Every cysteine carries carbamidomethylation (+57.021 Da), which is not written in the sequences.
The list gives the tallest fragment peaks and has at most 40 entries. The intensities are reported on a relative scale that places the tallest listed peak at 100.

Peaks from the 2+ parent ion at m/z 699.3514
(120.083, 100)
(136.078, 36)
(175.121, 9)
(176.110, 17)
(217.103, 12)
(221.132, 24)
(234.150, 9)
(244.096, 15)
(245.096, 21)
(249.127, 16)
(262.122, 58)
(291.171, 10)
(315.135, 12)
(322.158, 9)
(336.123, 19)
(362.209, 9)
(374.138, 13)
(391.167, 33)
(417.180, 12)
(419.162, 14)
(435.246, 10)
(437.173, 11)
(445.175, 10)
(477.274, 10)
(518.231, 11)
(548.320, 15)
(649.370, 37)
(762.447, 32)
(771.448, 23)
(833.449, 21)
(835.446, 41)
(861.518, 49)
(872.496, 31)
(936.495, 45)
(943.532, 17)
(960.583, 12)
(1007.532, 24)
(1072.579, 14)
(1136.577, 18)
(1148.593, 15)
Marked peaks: F immonium at 120.083; y1 at 175.121; int. NE at 244.096; b2-NH3 at 245.096; b2 at 262.122; int. NEA at 315.135; y2 at 322.158; b3-NH3 at 374.138; b3 at 391.167; y3 at 435.246; b4-NH3 at 445.175; y7-CH4SO at 771.448; y7 at 835.446; y8-CH4SO at 872.496; y8 at 936.495; y9-CH4SO at 943.532; y9 at 1007.532; y10-CH4SO at 1072.579; y10 at 1136.577
Proposed peptide: FNEATGETLLM[Oxidation]R
ID confidence: 99%
Mods: oxidation on M11 | Share of listed intensity explained: 56% | Protein match: Aspartyl/glutamyl-tRNA(Asn/Gln) amidotransferase subunit B (gatB, A0A1D2LXJ6) | Position in protein: 249-260 | Organism: Brochothrix thermosphacta | Precursor neutral mass: 1396.688 Da
Apparently also in the isolation window: YGDTVVLTASVGSK, charge 2, m/z 698.88; its peaks: y2 at 234.150; y3 at 291.171; b3 at 336.123; b4 at 437.173; y5 at 477.274; y8 at 762.447; y9 at 861.518; y10 at 960.583

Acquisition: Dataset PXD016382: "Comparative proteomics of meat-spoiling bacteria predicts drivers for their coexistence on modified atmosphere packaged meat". Sample conditions: material: bacterial cells; medium: meat simulation medium; time: exponential growth phase. Protease: trypsin. Spectra from Q Exactive HF-X, fragmentation method HCD.